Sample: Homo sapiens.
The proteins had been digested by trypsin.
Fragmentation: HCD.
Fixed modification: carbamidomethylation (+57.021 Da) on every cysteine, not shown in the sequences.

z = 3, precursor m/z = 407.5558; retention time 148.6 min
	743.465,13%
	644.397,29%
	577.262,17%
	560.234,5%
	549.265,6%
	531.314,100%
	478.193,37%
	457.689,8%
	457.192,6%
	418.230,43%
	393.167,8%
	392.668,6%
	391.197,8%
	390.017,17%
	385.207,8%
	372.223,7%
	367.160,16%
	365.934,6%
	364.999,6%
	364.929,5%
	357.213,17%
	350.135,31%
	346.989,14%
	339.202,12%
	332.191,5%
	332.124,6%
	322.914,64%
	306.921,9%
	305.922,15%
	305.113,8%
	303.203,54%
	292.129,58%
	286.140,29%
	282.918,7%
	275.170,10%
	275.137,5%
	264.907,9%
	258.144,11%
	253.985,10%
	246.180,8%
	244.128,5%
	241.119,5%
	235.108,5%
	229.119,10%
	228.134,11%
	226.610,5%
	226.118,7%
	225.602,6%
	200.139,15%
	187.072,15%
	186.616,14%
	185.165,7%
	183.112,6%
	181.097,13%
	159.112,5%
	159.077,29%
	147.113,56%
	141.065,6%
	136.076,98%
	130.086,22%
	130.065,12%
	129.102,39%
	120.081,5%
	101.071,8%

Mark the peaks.
y1 at 147.113; y2 at 246.180; y3 at 303.203; y4 at 418.230; y5 at 531.314; y6 at 644.397; y7 at 743.465; b2 at 187.072; b3 at 350.135; b4 at 478.193; b5 at 577.262; y1-H2O at 129.102; y1-NH3 at 130.086; b3-H2O at 332.124; b5-NH3 at 560.234; a2 at 159.077; a5 at 549.265; QV-CO internal at 200.139; QV internal at 228.134; LD internal at 229.119; AY internal at 235.108; LDG internal at 286.140; YQ internal at 292.129; LDGV internal at 385.207; YQV internal at 391.197; imm. Q at 101.071; imm. Y at 136.076

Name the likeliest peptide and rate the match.
DAYQVILDGVK
Probability correct: 0.99